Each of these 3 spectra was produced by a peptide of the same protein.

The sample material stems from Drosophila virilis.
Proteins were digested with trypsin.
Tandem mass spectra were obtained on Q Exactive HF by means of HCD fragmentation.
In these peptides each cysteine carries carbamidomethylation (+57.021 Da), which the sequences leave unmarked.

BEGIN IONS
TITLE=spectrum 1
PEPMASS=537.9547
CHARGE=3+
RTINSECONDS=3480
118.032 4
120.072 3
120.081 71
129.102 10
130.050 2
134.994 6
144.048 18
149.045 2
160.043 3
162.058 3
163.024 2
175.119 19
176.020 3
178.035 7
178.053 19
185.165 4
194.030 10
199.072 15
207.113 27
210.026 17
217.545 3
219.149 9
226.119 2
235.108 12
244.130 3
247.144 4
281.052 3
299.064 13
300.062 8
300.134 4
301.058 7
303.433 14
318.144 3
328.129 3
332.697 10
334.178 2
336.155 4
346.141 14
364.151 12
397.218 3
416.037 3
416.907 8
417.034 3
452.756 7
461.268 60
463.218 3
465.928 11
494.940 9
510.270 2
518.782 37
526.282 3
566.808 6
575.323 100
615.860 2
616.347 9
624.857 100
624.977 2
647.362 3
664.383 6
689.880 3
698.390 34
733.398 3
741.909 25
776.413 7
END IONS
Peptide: [+42.0106]-SSFVLDKESFVRR - 0.99
Peak identities:
- 120.081: immonium F
- 130.050: b1
- 175.119: y1
- 199.072: b2-H2O
- 207.113: internal SF-CO
- 219.149: internal FV-CO
- 235.108: internal SF
- 244.130: internal DK
- 247.144: internal FV
- 332.697: y5++
- 334.178: internal SFV
- 336.155: a3
- 346.141: b3-H2O
- 364.151: b3
- 397.218: y6++
- 416.907: y10+++
- 452.756: y7-NH3++
- 461.268: y7++
- 463.218: b4
- 465.928: y11+++
- 494.940: y12+++
- 510.270: y8-NH3++
- 518.782: y8++
- 566.808: y9-NH3++
- 575.323: y9++
- 615.860: y10-H2O++
- 616.347: y10-NH3++
- 624.857: y10++
- 647.362: y5-NH3
- 664.383: y5
- 689.880: y11-NH3++
- 698.390: y11++
- 733.398: y12-NH3++
- 741.909: y12++
- 776.413: y6-NH3

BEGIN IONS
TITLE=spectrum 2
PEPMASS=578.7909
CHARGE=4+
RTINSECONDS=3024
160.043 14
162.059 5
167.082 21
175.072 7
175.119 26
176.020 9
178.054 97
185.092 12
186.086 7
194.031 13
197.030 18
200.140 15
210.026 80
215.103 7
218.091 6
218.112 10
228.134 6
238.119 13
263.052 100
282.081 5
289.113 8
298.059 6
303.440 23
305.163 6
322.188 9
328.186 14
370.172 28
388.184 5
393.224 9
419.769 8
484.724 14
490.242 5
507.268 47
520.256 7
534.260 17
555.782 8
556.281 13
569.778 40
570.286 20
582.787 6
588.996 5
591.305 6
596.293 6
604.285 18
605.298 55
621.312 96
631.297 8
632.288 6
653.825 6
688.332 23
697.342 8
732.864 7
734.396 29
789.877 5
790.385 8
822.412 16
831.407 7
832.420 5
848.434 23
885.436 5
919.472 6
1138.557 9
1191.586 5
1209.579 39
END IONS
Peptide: SSNVKEHGEVAAPSANLNNAFR - 0.99
Peak identities:
- 167.082: internal PS-H2O
- 175.072: b2
- 175.119: y1
- 185.092: internal PS
- 186.086: internal AN
- 200.140: internal NL-CO
- 228.134: internal NL
- 289.113: b3
- 305.163: y2-NH3
- 322.188: y2
- 370.172: b4-H2O
- 388.184: b4
- 393.224: y3
- 484.724: b9++
- 490.242: y4-NH3
- 507.268: y4
- 534.260: b10++
- 569.778: b11++
- 596.293: b12-H2O++
- 604.285: y5-NH3
- 605.298: b12++
- 621.312: y5
- 653.825: b13++
- 688.332: b14-H2O++
- 697.342: b14++
- 732.864: b15++
- 734.396: y6
- 789.877: b16++
- 790.385: b16++ M+1
- 831.407: y7-NH3
- 848.434: y7
- 919.472: y8
- 1138.557: b11
- 1191.586: b12-H2O
- 1209.579: b12

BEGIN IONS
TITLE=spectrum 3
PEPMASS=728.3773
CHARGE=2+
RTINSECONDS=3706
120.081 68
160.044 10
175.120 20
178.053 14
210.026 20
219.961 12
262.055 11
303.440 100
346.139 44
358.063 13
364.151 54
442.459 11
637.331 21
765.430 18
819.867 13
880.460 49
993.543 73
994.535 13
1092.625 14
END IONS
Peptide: [+42.0106]-SSFVLDKESFVR - 0.99
Peak identities:
- 120.081: immonium F
- 175.120: y1
- 346.139: b3-H2O
- 364.151: b3
- 637.331: y5
- 765.430: y6
- 880.460: y7
- 993.543: y8

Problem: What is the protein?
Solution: FACT complex subunit (Dvir\GJ12941, B4LDE4).

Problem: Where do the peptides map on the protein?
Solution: SSFVLDKESFVR (2-13), SSFVLDKESFVRR (2-14), SSNVKEHGEVAAPSANLNNAFR (609-630).

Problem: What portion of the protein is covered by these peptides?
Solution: Coverage by residue: 35 of 1121 (3%).